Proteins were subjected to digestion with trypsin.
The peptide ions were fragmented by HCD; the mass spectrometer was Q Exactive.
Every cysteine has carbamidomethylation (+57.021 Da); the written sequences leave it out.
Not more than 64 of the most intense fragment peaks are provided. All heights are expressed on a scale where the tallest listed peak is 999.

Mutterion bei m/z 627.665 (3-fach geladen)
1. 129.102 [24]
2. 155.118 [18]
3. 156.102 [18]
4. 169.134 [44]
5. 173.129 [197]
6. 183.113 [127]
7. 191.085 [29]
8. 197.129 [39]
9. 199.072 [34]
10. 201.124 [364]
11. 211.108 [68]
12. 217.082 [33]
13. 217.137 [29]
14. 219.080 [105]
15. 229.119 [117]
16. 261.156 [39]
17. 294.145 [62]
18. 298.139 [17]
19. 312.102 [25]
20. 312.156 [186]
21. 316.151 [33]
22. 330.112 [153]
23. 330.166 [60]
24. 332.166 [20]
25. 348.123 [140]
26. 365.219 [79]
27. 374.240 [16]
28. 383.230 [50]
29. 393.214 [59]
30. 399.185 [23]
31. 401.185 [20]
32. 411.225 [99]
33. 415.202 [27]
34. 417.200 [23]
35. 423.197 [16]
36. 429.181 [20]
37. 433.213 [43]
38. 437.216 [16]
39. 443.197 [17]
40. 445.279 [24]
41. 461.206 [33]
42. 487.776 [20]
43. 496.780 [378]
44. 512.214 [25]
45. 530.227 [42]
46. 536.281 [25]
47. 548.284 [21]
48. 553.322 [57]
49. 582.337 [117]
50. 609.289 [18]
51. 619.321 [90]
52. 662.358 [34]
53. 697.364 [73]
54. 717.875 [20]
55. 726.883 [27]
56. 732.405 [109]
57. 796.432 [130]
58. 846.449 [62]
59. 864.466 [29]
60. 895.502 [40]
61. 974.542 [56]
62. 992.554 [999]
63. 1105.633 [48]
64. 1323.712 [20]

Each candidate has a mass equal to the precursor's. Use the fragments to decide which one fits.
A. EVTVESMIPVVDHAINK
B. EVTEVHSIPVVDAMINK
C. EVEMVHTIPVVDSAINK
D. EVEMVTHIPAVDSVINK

Choice A, EVTVESMIPVVDHAINK. The number of matched b and y ions is 16 for A, 6 for B, 4 for C and 3 for D.

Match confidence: almost certain, 99%
Annotated peaks:
ion	m/z
y1-H2O	129.10
PV-CO internal	169.13
SM-CO internal	191.09
PV internal	197.13
ES-H2O internal	199.07
a2	201.12
b2-H2O	211.11
ES internal	217.08
SM internal	219.08
b2	229.12
y2	261.16
VES-H2O internal	298.14
b3-H2O	312.16
VES internal	316.15
ESM-H2O internal	330.11
b3	330.17
SMI internal	332.17
ESM internal	348.12
y3	374.24
b4-H2O	411.23
TVES internal	417.20
VDHA internal	423.20
DHAI internal	437.22
y4	445.28
ESMI internal	461.21
y9-H2O^2+	487.78
y9^2+	496.78
PVVDH internal	548.28
y10^2+	553.32
y5	582.34
PVVDHA internal	619.32
y12^2+	662.36
y6	697.36
y13-H2O^2+	717.88
y13^2+	726.88
y7	796.43
y8	895.50
y9-H2O	974.54
y9	992.55
y10	1105.63
y12	1323.71